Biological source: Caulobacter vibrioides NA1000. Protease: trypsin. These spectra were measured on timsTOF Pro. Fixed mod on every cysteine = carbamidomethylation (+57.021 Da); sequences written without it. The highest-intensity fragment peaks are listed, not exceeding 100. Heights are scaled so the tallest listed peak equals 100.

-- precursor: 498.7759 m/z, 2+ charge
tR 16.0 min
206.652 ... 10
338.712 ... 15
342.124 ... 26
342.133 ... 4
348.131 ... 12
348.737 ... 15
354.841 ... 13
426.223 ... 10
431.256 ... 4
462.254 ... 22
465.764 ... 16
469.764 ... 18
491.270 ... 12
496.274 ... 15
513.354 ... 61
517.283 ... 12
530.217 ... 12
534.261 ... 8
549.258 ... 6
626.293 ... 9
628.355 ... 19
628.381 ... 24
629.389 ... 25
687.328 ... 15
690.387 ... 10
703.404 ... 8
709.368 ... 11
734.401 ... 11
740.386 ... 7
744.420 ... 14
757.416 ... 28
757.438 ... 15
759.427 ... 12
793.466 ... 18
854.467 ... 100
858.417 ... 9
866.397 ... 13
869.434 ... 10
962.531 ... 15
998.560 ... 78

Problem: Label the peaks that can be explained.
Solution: 513.35 [y4] | 628.38 [y5 +D] | 757.42 [y6 +E] | 854.47 [y7 +P] | 740.39 [y6-NH3]

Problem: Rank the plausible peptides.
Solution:
#1 AAPEDIRPK: very strong, 99%